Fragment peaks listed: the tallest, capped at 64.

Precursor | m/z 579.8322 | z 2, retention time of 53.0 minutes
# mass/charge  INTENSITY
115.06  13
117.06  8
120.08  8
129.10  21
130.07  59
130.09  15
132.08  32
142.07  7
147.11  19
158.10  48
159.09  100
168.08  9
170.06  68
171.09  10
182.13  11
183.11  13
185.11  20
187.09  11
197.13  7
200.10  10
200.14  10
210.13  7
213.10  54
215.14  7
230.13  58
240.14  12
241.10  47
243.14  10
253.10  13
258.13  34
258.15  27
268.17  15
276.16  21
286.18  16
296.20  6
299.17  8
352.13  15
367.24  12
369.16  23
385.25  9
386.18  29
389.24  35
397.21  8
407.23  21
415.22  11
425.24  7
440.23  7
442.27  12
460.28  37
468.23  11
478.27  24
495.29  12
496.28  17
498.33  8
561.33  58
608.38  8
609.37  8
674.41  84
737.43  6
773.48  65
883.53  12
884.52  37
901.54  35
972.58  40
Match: WAQVLTALQ(deam)K (confidence 99%)
Formula: C54H87N13O15 | Precursor error: +4.6 ppm | Matched intensity: 58% | Cleavages seen: 9 of 9 | Protein match: TBC1 domain family member 14 (TBC1D14, Q9P2M4) | Location: 670-679 | Protein's organism: Homo sapiens | Precursor neutral mass: 1157.650 Da
Fragment annotation: 129.10 = y1-H2O, 130.09 = y1-NH3, 147.11 = y1, 159.09 = W immonium, 197.13 = internal-LT-H2O, 200.10 = internal-AQ, 215.14 = internal-LT, 230.13 = a2, 243.14 = internal-LQ(deam), 258.13 = b2, 258.15 = y2-H2O, 268.17 = internal-LTA-H2O, 276.16 = y2, 286.18 = internal-LTA, 299.17 = internal-AQV, 369.16 = b3-NH3, 385.25 = internal-VLTA, 386.18 = b3, 389.24 = y3, 415.22 = internal-TALQ(deam), 442.27 = y8-H2O²⁺, 460.28 = y4, 468.23 = b4-NH3, 561.33 = y5, 674.41 = y6, 773.48 = y7, 883.53 = y8-H2O, 884.52 = y8-NH3, 901.54 = y8, 972.58 = y9

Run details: Biological source: Homo sapiens. The proteins were cleaved with trypsin. Fragmentation used: HCD.